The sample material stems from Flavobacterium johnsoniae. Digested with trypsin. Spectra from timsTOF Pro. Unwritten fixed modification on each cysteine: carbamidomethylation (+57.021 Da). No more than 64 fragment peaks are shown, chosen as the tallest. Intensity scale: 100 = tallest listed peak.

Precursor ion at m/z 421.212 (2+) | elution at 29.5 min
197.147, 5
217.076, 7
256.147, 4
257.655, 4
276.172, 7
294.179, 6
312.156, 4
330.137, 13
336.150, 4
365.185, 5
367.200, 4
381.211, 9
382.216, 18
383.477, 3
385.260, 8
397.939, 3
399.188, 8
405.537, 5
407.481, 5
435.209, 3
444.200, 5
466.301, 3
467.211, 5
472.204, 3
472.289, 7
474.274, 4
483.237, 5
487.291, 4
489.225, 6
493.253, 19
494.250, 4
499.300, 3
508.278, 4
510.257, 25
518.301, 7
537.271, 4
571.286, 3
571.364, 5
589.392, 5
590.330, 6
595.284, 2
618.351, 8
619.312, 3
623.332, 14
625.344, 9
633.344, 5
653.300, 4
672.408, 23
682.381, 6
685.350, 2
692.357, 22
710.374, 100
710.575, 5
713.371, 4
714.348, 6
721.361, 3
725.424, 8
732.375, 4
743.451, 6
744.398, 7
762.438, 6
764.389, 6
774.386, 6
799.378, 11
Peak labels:
- y2, 294.179
- y3, 381.211
- y4, 510.257
- y5, 623.332
- y6, 710.374
- y6-H2O, 692.357
Likeliest peptide: MSLESFK [99%]
PTMs: none
Theoretical neutral mass: 840.4051 Da
Matched intensity: 34%
Backbone bonds with an ion: 5 of 6
Protein: Uncharacterized protein (SAMN05444388_102559, A0A1M5JJ49)
Location: 1-7
Order not shown by the fragments: F6-K7